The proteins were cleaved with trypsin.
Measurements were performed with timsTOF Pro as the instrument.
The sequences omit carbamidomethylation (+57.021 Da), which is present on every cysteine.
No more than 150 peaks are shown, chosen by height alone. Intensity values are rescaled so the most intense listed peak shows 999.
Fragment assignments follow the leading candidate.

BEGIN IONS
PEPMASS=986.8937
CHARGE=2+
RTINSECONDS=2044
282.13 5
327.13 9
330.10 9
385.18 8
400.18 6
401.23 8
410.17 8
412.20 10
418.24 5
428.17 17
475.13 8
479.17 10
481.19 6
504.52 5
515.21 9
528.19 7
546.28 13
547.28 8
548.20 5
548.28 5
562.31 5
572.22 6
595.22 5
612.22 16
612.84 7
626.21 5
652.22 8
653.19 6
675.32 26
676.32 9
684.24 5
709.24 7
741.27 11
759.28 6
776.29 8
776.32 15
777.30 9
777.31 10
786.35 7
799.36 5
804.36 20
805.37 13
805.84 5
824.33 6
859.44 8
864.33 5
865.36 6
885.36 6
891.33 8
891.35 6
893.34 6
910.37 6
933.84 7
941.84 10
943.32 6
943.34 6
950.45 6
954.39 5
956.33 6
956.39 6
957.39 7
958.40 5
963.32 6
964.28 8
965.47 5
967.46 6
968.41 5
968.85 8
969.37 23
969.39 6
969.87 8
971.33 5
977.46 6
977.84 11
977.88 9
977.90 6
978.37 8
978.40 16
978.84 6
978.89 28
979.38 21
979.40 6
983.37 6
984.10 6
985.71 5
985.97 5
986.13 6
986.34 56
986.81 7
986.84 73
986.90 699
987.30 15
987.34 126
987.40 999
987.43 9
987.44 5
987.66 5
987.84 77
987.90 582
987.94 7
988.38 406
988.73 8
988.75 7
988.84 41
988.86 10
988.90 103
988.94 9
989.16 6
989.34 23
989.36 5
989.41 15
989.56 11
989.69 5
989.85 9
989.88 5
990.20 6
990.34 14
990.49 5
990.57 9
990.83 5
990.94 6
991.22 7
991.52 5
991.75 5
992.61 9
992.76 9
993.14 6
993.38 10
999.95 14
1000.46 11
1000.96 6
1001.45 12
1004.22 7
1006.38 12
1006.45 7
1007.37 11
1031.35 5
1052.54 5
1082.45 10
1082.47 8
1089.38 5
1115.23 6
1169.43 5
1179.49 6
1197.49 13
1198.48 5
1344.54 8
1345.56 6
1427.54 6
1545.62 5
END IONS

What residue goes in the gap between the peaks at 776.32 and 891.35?
A gap of 115.03 fits aspartate (D), residue mass 115.03.

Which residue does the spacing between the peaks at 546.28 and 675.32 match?
The observed gap, 129.04, agrees with the residue mass of glutamate (E), 129.04.

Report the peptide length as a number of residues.
It contains 17 residues.

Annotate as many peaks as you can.
b4 327.13, a5 400.18, b5-H2O 410.17, b5 428.17, b6 515.21, y4 546.28, y4 13C 547.28, y4 13C2 548.28, b7-NH3 612.22, y5 675.32, b8-NH3 759.28, b8 776.32, b8 13C 777.31, y6-H2O 786.35, y6 804.36, y6 13C 805.37, b9 891.35, prec-H2O²⁺ 977.90, a10 978.37, prec-NH3²⁺ 978.40, prec²⁺ 986.90, prec²⁺ 13C 987.40, b10 1006.38, y8 1082.47, b11 1169.43, y9-H2O 1179.49, y9 1197.49, y10 1344.54, b13 1427.54, y12 1545.62

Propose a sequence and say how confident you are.
GPGDTSNFDDYEEEEIR
Assignment confidence: very strong

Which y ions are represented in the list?
y4, y5, y6, y8, y9, y10 and y12.

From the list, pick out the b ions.
b4, b5, b6, b8, b9, b10, b11 and b13.

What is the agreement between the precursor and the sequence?
m/z calculated: 986.9058. Resulting error: -12.2 ppm.

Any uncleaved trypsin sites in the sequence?
The peptide contains none.